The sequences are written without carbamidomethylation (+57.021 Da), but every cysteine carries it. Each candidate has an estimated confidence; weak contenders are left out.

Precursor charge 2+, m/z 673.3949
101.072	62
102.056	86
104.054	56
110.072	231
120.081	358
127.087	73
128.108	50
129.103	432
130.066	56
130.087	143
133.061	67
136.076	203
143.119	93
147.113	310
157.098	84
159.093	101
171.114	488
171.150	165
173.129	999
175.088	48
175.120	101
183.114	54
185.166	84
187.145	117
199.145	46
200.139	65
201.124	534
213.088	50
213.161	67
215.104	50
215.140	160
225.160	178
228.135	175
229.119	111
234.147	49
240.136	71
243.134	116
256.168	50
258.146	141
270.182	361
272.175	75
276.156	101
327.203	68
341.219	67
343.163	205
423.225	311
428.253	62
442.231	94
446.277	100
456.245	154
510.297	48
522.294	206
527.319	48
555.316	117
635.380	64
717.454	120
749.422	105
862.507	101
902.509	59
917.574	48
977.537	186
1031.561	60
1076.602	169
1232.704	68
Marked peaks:
imm(E) 102.056
imm(F) 120.081
y1-H2O 129.103
y1-NH3 130.087
a2 143.119
y1 147.113
b2 171.114
GVV internal 256.168
y2-H2O 258.146
b3 270.182
y2 276.156
NIV internal 327.203
LNI internal 341.219
DLN internal 343.163
y3 423.225
VDLN internal 442.231
DLNI internal 456.245
y4 522.294
y5 635.380
y6 749.422
y7 862.507
y8 977.537
y9 1076.602
y11 1232.704
Call: IGVVDLNIVFEK (99%)
PTMs: none | Molecular formula: C63H104N14O18 | Intensity explained: 47% | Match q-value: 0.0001 | Observed mass: 1344.775 Da | Residues whose order the peaks leave open: none

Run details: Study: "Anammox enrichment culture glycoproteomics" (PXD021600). The study's record names Candidatus Kuenenia stuttgartensis and Candidatus Brocadia sapporoensis. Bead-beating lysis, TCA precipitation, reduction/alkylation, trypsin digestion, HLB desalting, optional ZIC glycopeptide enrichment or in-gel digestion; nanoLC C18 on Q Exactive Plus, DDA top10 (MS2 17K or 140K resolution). Conditions of this sample: material: enrichment culture biomass. enzyme=trypsin. Fragment ions were generated by HCD.